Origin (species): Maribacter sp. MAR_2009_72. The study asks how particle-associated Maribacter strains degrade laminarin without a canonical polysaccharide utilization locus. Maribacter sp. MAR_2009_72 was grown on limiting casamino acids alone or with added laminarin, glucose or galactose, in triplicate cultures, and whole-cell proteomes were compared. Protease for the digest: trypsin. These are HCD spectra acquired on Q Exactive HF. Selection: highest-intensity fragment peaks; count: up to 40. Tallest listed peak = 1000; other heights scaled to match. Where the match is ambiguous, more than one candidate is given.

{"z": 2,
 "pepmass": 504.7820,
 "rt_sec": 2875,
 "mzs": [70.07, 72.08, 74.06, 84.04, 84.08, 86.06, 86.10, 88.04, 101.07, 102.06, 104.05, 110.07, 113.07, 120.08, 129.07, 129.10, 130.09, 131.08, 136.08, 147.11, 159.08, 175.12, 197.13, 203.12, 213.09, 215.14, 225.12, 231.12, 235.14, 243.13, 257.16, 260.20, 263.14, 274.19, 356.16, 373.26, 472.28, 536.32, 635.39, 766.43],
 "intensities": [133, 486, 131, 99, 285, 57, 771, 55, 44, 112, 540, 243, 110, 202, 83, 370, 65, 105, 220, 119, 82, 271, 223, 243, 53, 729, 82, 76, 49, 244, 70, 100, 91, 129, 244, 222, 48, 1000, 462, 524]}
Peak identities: 175.12 (y(1)), 274.19 (y(2)), 373.26 (y(3)), 536.32 (y(4)), 635.39 (y(5)), 766.43 (y(6)), 243.13 (b(2)), 257.16 (y(2)-NH3), 225.12 (b(2)-H2O), 356.16 (b(3)-H2O), 102.06 (a(1)), 215.14 (a(2)), 203.12 (internal MV-CO), 231.12 (internal MV), 235.14 (internal VY-CO), 263.14 (internal VY), 72.08 (immonium V), 84.04 (immonium E-H2O), 86.10 (immonium L/I), 104.05 (immonium M), 136.08 (immonium Y)
Suggested sequence: EIMVYVVR
Confidence in the match: 0.99
PTMs: none
Precursor mass error: +2.0 ppm
Share of listed intensity explained: 73%
Backbone bonds with an ion: 6 of 7
Order taken from the database: E1-I2